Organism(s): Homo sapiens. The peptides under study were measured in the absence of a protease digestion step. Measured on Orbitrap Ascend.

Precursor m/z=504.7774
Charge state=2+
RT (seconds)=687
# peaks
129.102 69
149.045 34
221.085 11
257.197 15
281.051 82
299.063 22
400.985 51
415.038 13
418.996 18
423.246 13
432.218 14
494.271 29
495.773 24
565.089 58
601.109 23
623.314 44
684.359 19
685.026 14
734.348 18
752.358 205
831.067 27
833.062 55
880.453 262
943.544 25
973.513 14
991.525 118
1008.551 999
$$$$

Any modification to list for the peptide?
No, there is none to report.

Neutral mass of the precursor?
Computed: 1007.540 Da. Method: (m/z − 1.00728) × 2.

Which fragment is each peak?
494.271 y4
623.314 y5
752.358 y6
880.453 y7
257.197 b2
734.348 y6-H2O
432.218 y7-NH3++
495.773 precursor-H2O++
1008.551 precursor

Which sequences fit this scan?
#1 KKEEGRVY: 0.99

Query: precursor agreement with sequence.
Computed m/z 504.7773, giving +0.3 ppm error.